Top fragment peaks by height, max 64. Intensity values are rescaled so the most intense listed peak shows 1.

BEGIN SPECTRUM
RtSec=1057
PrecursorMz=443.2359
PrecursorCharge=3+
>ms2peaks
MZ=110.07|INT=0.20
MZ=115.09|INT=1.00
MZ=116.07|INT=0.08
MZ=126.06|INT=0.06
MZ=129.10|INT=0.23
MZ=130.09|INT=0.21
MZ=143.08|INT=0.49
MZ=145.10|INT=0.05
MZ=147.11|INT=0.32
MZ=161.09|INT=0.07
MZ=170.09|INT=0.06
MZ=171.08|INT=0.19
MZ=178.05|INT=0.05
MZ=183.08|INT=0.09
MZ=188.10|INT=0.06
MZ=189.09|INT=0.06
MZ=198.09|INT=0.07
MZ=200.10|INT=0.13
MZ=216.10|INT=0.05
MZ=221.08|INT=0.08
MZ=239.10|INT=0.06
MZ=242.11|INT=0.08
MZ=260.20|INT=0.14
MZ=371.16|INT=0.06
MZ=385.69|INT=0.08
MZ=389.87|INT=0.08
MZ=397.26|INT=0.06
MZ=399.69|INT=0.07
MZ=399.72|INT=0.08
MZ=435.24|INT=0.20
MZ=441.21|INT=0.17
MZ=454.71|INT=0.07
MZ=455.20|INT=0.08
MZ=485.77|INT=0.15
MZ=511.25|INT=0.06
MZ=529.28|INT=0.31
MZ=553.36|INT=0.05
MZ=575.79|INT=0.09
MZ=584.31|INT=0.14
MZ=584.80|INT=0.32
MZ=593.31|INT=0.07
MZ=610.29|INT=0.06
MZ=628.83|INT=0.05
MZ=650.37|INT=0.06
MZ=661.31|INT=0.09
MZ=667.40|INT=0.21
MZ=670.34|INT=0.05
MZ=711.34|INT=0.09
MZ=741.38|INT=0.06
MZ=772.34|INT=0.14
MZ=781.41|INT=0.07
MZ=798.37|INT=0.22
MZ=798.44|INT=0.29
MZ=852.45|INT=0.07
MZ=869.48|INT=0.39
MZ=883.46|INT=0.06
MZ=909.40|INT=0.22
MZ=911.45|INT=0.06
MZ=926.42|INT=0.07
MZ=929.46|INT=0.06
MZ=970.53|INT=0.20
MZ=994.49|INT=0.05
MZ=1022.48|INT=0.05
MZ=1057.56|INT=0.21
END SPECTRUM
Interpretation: AAQSTAMNRHIK, 99%
PTMs: none
Molecular formula: C54H94N20O17S
Error: +2.4 ppm
Share of listed intensity explained: 72%
Cleavages seen: 11 of 11
Observed mass: 1326.686 Da
Fragment ions:
mz,ion
110.07,Imm-H
115.09,a_2
129.10,y_1-H2O
130.09,y_1-NH3
143.08,b_2
147.11,y_1
161.09,ST-CO internal
171.08,ST-H2O internal
188.10,QS-CO internal
189.09,ST internal
198.09,QS-H2O internal
200.10,AQ internal
216.10,QS internal
260.20,y_2
397.26,y_3
399.72,y_6++
435.24,y_7++
441.21,b_5-H2O
485.77,y_8++
529.28,y_9++
553.36,y_4
584.31,y_10-H2O++
584.80,y_10-NH3++
593.31,y_10++
628.83,y_11++
650.37,y_5-NH3
667.40,y_5
781.41,y_6-NH3
798.44,y_6
852.45,y_7-NH3
869.48,y_7
970.53,y_8
1057.56,y_9

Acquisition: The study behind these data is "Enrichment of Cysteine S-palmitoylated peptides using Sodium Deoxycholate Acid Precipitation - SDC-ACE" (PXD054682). Species in the dataset: Acyrthosiphon pisum and Mus musculus. Proteins were subjected to digestion with trypsin. Frag. method: HCD.